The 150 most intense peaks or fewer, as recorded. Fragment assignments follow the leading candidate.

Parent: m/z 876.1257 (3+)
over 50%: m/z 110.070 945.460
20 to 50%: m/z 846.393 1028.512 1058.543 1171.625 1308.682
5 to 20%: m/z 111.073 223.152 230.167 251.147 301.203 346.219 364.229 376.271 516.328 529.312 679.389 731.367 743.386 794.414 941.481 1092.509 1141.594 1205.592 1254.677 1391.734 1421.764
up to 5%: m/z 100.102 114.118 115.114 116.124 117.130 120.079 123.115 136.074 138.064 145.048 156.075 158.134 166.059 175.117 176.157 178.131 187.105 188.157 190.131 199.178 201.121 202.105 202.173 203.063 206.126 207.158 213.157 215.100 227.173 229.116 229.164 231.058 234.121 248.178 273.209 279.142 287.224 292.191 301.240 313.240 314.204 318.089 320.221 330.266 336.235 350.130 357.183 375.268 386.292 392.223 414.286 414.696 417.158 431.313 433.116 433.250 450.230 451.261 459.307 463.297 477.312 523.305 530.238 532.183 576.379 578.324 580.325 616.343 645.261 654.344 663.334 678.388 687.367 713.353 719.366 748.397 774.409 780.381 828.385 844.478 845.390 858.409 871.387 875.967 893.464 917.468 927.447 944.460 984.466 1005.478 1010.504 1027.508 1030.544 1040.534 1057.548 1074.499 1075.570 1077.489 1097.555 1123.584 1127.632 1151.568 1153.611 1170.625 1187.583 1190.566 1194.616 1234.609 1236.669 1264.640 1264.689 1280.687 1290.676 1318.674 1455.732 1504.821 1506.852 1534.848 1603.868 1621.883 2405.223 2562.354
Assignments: {"376.271": "y(1)", "523.305": "y(2)", "580.325": "y(3)", "743.386": "y(4)", "858.409": "y(5)", "1005.478": "y(6)", "1092.509": "y(7)", "1205.592": "y(8)", "1318.674": "y(9)", "1455.732": "y(10)", "301.203": "b(1)", "414.286": "b(2)", "529.312": "b(3)", "616.343": "b(4)", "731.367": "b(5)", "846.393": "b(6)", "945.460": "b(7)", "1058.543": "b(8)", "1171.625": "b(9)", "1308.682": "b(10)", "1421.764": "b(11)", "1534.848": "b(12)", "1621.883": "b(13)", "459.307": "y(2)-CH4SO", "516.328": "y(3)-CH4SO", "679.389": "y(4)-CH4SO", "794.414": "y(5)-CH4SO", "941.481": "y(6)-CH4SO", "1028.512": "y(7)-CH4SO", "1074.499": "y(7)-H2O", "1141.594": "y(8)-CH4SO", "1187.583": "y(8)-H2O", "1254.677": "y(9)-CH4SO", "1391.734": "y(10)-CH4SO", "719.366": "y(10)-H2O++", "1504.821": "y(11)-CH4SO", "713.353": "b(5)-H2O", "828.385": "b(6)-H2O", "927.447": "b(7)-H2O", "1040.534": "b(8)-H2O", "1153.611": "b(9)-H2O", "1290.676": "b(10)-H2O", "1603.868": "b(13)-H2O", "273.209": "a(1)", "386.292": "a(2)", "917.468": "a(7)", "1030.544": "a(8)", "1280.687": "a(10)", "1506.852": "a(12)", "187.105": "int(DV-CO)", "199.178": "int(II-CO)", "201.121": "int(IS)", "203.063": "int(DS)", "213.157": "int(VI)", "215.100": "int(DV)", "223.152": "int(IH-CO)", "227.173": "int(II)", "229.116": "int(ID)", "231.058": "int(DD)", "251.147": "int(IH)", "314.204": "int(LIS)", "318.089": "int(DSD)", "350.130": "int(SFD)", "364.229": "int(IIH)", "417.158": "int(SDDV)", "433.116": "int(DSDD)", "451.261": "int(HLIS)", "463.297": "int(VIIH)", "477.312": "int(IIHL)", "110.070": "imm H", "120.079": "imm F", "136.074": "imm Y", "230.167": "tag ion", "111.073": "imm H M+1"}
Best match: [TMT6plex]-AIDSDDVIIHLISFDYGM[Oxidation]K[TMT6plex] (almost certain, 99%)
Mods: a TMT 6/10/11-plex tag on the N-terminus, oxidation on M18 and a TMT 6/10/11-plex tag on K19
Elemental formula: C113[13C]8H190N24[15N]2O36S
Theoretical neutral mass: 2625.3766 Da
Precursor mass error: -8.1 ppm
Intensity explained: 91%
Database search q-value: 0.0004
Observed mass: 2625.355 Da
Order not shown by the fragments: none

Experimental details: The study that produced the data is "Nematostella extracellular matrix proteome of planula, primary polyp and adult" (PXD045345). The biological material was derived from Nematostella vectensis. Recorded for this sample: material: decellularized mesoglea (extracellular matrix). Digestion enzyme: trypsin. Spectrometer: Q Exactive.